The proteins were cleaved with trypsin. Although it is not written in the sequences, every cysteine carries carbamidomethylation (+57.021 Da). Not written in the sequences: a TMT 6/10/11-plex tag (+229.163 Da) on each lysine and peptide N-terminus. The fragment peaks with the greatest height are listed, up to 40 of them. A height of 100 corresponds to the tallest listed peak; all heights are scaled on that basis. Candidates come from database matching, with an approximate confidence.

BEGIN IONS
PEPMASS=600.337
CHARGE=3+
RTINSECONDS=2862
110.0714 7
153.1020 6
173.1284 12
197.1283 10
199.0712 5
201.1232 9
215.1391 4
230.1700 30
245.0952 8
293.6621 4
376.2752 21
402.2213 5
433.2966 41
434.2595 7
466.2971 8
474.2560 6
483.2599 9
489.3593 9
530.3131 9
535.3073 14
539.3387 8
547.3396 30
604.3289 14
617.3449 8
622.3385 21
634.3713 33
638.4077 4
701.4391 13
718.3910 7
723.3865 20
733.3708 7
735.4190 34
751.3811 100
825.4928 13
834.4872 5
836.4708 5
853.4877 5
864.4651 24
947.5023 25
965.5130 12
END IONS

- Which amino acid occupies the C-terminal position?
  K, that is, lysine.

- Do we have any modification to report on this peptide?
  No, nothing to report.

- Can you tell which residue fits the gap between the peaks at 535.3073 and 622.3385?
  It works out to 87.0312, which fits serine (S) (residue mass 87.0320).

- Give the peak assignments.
  y1 +K (376.2752), y2 +G (433.2966), y3 +N (547.3396), y4 +S (634.3713), y5 +T (735.4190), y6 +V (834.4872), b2 +GF (434.2595), b3 +T (535.3073), b4 +S (622.3385), b5 +E (751.3811), b6 +I (864.4651), b7 +T (965.5130), y3-17 (530.3131), y4-17 (617.3449), y5-17 (718.3910), b4-18 (604.3289), b5-18 (733.3708), b7-18 (947.5023), a5 (723.3865), a6 (836.4708), internal TV-28 (173.1284), internal IT-18 (197.1283), internal TV (201.1232), internal IT (215.1391), tag ion (230.1700)

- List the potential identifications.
  #1 GFTSEITVTSNGK - 99%